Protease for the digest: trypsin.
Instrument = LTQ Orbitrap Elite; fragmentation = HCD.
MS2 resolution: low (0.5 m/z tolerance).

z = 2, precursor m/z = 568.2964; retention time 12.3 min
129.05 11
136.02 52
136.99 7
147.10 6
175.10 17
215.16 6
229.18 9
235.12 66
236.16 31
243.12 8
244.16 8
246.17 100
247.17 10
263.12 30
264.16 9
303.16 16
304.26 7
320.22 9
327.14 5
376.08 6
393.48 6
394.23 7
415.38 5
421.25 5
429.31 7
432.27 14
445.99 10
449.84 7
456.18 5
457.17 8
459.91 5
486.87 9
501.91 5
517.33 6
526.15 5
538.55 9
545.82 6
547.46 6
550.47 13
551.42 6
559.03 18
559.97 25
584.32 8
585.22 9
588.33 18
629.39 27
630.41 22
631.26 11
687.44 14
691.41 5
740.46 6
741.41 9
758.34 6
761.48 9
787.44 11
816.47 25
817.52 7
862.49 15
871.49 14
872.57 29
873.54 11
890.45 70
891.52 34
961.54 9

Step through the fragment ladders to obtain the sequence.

Precursor record: m/z 568.2964 | charge 2+ | neutral mass 1134.578 Da.

The y series goes from the C-terminus, and its starting value is water plus a proton (19.018):
y1 175.10: +156.08 = R
y2 246.17: +71.07 = A
y? 517.33: +271.16 = a gap consistent with D + R
y? 588.33: +71.00 = A
y? 687.44: +99.11 = V
y? 816.47: +129.03 = E
Difference between MH+ and the last y ion: 319.12 = a gap consistent with R + Y

Series: b; read from: N-terminus; start: a proton (1.007):
b2 320.22: +319.21 = a gap consistent with R + Y
b? 761.48: +441.26 = a gap that this step does not resolve
b? 890.45: +128.97 = E
b? 961.54: +71.09 = A
From the last b ion to the whole peptide (MH+, less water): 156.03 = R

Joining the ladders at b 761.48 and y 517.33: 142.22 = perhaps A + A

Together the steps give [gap 319.21]EVA[gap 142.22]EAR, with each open stretch written as its mass.

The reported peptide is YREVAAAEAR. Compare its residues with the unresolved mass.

Gap 319.21 -> YR (319.164)
Gap 142.22 -> AA (142.074)
The whole peptide comes to 1134.578 Da, against 1134.578 measured.

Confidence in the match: near certain, 99%
Fragment assignments: 175.10 is y1 | 246.17 is y2 | 517.33 is y5 | 588.33 is y6 | 687.44 is y7 | 816.47 is y8 | 486.87 is y9^2 | 320.22 is b2 | 761.48 is b7 | 890.45 is b8 | 445.99 is b8^2 | 961.54 is b9 | 229.18 is y2-NH3 | 429.31 is y4-NH3 | 303.16 is b2-NH3 | 432.27 is b3-NH3 | 421.25 is a3 | 862.49 is a8 | 817.52 is y8 isotope | 891.52 is b8 isotope